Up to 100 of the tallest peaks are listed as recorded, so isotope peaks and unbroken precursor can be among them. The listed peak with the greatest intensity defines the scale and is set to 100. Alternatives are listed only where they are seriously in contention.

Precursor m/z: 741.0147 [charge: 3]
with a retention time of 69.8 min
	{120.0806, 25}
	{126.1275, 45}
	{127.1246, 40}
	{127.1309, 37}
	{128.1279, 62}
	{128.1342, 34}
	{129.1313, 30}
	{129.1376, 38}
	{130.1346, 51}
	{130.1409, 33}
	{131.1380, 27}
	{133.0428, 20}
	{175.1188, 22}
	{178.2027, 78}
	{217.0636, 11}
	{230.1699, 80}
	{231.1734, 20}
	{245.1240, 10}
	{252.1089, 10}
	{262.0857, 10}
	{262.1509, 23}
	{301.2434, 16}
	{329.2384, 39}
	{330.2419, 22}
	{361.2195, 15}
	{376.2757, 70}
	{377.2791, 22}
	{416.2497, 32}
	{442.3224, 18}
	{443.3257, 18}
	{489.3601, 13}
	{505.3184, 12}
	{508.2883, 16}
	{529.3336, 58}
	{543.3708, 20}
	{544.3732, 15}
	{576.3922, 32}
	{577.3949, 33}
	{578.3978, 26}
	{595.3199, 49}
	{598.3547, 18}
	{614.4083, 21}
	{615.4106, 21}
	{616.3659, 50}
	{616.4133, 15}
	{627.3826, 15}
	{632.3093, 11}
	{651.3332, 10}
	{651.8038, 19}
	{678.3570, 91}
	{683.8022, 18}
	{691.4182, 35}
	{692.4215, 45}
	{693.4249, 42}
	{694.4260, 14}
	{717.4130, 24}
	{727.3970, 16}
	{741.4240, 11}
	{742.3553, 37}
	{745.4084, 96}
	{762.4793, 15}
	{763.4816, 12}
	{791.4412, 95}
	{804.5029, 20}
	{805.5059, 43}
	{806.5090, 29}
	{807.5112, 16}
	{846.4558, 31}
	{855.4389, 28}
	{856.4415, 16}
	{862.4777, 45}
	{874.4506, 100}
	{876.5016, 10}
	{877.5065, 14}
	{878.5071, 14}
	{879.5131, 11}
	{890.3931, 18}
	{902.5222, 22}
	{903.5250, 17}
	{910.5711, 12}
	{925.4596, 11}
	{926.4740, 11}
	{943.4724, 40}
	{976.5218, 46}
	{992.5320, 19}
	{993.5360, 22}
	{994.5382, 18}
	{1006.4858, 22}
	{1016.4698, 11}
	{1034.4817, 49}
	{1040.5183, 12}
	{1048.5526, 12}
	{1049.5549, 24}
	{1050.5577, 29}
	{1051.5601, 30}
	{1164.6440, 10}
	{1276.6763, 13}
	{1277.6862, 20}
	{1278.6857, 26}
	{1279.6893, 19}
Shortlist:
* (tmt)-WLSEEC(cam)M(ox)NAIM(ox)SFVSR | confident, 99%
Calculated monoisotopic mass: 2220.0216 Da; Explained intensity: 54%; Bonds covered: 14 of 15; Source protein: Enoyl-CoA delta isomerase 2 (Eci2, Q9WUR2); Location: 372-387; Neutral mass: 2220.022 Da
Identified fragments:
- 120.08: Imm-F
- 126.13: reporter ion
- 127.12: reporter ion
- 127.13: reporter ion
- 128.13: reporter ion
- 128.13: reporter ion
- 129.13: reporter ion
- 129.14: reporter ion
- 130.13: reporter ion
- 130.14: reporter ion
- 131.14: reporter ion
- 133.04: Imm-C(cam)
- 175.12: y1
- 230.17: whole tag
- 231.17: whole tag 13C
- 245.12: y2-NH3
- 262.15: y2
- 361.22: y3
- 416.25: b1
- 508.29: y4
- 529.33: b2
- 595.32: y5
- 598.35: b3-H2O
- 616.37: b3
- 678.36: y6-CH4SO
- 717.41: a4
- 727.40: b4-H2O
- 745.41: b4
- 791.44: y7-CH4SO
- 846.46: a5
- 855.44: y7
- 856.44: y7 13C
- 862.48: y8-CH4SO
- 874.45: b5
- 926.47: y8
- 976.52: y9-CH4SO
- 1006.49: a6
- 1016.47: b6-H2O
- 1034.48: b6
- 1040.52: y9

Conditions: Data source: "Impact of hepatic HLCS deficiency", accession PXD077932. Organism: Mus musculus. Conditions of this sample: run type: fraction series; material: liver; genotype: Hlcs floxed; time: 24 h fasted; tmt mix: eGFP-injected control and iCre-injected Hlcs liver knockout; fraction: 8. Digest: trypsin. The measurements used Orbitrap Fusion Lumos as the mass spectrometer and HCD for fragmentation.